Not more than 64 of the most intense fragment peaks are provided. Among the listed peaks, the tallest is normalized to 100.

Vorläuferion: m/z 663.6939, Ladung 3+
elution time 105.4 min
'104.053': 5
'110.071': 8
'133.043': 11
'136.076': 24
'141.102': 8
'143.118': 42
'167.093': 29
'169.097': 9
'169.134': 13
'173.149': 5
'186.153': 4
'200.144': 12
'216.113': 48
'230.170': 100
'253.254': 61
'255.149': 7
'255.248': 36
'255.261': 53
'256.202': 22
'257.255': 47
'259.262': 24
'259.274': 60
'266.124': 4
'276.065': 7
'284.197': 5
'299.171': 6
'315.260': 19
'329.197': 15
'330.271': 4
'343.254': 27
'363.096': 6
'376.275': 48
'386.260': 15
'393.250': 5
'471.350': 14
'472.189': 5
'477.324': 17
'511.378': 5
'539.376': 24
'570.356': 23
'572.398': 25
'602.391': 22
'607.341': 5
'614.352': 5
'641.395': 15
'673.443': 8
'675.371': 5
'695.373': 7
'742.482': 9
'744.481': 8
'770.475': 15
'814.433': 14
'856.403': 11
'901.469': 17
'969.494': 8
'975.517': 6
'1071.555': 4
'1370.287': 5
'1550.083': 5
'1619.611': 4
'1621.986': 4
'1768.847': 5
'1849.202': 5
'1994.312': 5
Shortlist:
1. [+229.1629]-IPVC[+57.0215]DSIGNYAH[+57.0215]K[+229.1629] 90%
PTMs: a TMT 6/10/11-plex tag on the N-terminus, carbamidomethylation on C4, carbamidomethylation on H12 and a TMT 6/10/11-plex tag on K13
Chemical formula: C82[13C]8H143N21[15N]2O25S
Theoretical neutral mass: 1988.0555 Da
Mass error: +2.2 ppm
Explained intensity: 32%
Bond coverage: 8 of 12
Protein match: Thyroglobulin type-1 domain-containing protein (MGAL_10B089008, A0A8B6C4T2)
Organism: Mytilus galloprovincialis
Assigned peaks: 376.275 is y1, 570.356 is y2, 641.395 is y3, 975.517 is y6, 343.254 is b1, 539.376 is b3, 814.433 is b5, 901.469 is b6, 315.260 is a1, 511.378 is a3, 363.096 is C[+57.0215]DS internal, 472.189 is PVC[+57.0215]D internal, 110.071 is immonium H, 133.043 is immonium C(cam), 136.076 is immonium Y, 230.170 is intact tag

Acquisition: The sample under study is from Mytilus galloprovincialis. Digestion of the proteins employed trypsin. Instrument: LTQ Orbitrap Elite.